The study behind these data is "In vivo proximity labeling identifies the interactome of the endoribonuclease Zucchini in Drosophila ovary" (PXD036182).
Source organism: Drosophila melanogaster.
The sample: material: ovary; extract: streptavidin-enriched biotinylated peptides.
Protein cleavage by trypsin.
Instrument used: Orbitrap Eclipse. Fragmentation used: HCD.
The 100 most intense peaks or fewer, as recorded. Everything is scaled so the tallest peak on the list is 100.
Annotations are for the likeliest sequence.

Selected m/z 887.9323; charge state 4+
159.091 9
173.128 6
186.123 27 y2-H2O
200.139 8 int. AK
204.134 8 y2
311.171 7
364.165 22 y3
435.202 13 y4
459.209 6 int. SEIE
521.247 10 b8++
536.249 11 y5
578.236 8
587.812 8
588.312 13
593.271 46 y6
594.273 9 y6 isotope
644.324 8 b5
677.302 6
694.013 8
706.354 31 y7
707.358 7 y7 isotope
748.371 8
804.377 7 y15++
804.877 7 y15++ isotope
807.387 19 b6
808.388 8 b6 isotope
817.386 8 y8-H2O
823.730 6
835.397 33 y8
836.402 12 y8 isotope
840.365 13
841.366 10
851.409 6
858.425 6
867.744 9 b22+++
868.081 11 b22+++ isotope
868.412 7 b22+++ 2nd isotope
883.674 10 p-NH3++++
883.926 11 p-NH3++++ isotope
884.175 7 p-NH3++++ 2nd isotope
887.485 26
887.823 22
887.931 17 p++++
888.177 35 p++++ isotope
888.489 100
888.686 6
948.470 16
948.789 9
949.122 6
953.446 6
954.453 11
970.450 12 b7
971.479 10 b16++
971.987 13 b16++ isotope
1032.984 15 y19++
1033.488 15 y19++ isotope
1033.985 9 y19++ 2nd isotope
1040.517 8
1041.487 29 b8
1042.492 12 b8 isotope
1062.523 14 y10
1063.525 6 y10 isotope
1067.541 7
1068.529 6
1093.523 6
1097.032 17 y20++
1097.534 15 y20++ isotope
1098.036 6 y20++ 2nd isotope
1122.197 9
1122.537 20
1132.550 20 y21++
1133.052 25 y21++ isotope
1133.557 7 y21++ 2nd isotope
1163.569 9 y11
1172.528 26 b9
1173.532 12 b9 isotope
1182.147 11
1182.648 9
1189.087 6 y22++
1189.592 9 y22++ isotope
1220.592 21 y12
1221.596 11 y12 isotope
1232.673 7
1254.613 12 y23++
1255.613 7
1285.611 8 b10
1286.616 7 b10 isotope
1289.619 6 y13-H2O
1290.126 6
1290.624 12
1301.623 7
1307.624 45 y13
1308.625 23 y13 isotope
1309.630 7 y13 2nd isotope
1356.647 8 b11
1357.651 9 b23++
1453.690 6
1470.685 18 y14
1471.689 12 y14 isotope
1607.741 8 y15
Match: K(+57.02)SEIEYYAMLAKTEVQHYSGTNIELGTAC(+57.02)GK (prob. 85%)
Molecular formula: C154H242N40O52S2 | Calculated mass: 3547.6963 Da | Precursor error: +1.1 ppm | Intensity explained: 67% | Bonds covered: 22 of 30 | Neutral mass: 3547.700 Da | Residues whose order the peaks leave open: K1-E5, T13-Q16, G30-K31